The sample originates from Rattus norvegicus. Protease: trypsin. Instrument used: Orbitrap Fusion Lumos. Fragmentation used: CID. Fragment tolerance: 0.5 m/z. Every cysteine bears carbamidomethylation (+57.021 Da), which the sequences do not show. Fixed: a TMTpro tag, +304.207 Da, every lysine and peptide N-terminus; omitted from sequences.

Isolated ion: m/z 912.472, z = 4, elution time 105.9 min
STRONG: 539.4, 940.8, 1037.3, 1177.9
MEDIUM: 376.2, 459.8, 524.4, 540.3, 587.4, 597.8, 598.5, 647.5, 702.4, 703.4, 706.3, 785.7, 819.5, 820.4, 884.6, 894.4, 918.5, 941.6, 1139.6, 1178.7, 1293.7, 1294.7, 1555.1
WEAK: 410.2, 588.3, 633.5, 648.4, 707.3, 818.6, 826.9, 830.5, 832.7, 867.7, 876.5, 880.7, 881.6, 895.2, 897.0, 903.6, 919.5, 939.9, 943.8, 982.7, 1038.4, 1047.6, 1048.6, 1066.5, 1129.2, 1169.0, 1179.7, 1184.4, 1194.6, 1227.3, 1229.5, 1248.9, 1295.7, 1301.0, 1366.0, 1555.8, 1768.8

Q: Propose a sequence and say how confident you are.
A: SGDAAIVEM[+15.9949]VPGKPMCVESFSQYPPLGR
P(correct): 0.99
Also possible: -

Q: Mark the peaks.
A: 539.4 = y5, 702.4 = y6, 830.5 = y7, 884.6 = y15^2+, 1129.2 = y17^2+, 1177.9 = y18^2+, 785.7 = y18^3+, 1227.3 = y19^2+, 706.3 = b5, 819.5 = b6, 918.5 = b7, 1047.6 = b8, 1194.6 = b9, 597.8 = b9^2+, 1293.7 = b10, 647.5 = b10^2+, 940.8 = b13^2+, 1184.4 = b17^2+, 826.9 = y14-H2O^2+, 540.3 = y5 13C, 703.4 = y6 13C, 707.3 = b5 13C, 820.4 = b6 13C, 919.5 = b7 13C, 1294.7 = b10 13C

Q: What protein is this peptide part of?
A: Elongation factor 1-alpha 2 (Eef1a2, P62632), residues 396 to 423; number of other genes with the same peptide: 1.

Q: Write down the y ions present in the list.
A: y5, y6, y7, y15, y17, y18 and y19.